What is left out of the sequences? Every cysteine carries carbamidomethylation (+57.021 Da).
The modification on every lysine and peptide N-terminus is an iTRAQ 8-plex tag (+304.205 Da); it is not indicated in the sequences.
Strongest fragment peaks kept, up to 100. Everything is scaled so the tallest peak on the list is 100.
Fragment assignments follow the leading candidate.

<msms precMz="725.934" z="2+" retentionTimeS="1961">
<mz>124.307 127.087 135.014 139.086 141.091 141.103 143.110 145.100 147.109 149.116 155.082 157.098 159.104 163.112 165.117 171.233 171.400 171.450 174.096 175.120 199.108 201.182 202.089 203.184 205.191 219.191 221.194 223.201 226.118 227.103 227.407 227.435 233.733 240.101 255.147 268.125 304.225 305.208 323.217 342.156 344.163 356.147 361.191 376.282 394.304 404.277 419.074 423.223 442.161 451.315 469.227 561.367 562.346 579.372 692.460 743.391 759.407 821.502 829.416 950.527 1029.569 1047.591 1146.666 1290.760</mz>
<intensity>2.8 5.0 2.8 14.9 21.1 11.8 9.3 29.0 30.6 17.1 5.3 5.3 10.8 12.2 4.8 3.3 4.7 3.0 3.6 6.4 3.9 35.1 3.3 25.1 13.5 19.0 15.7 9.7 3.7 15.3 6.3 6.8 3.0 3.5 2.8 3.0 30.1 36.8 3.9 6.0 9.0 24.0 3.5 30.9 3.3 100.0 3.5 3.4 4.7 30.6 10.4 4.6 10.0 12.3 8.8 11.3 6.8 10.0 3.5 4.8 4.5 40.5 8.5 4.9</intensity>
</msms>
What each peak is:
451.315  y1
579.372  y2
692.460  y3
821.502  y4
950.527  y5
1047.591  y6
404.277  b1
759.407  b4
561.367  y2-H2O
562.346  y2-NH3
1029.569  y6-H2O
376.282  a1
469.227  int. PEEI
305.208  whole tag
Sequence: VPEEIQK
Probability correct: 98%
PTMs: only the fixed ones
Elemental formula: C51[13C]14H111N15[15N]2O19
Theoretical neutral mass: 1449.8653 Da
Neutral mass: 1449.853 Da

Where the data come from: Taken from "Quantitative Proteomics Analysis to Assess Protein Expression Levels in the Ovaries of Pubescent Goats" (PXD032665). Sample species: Capra hircus. Proteolysis was carried out with trypsin. The measurements were made on Q Exactive HF.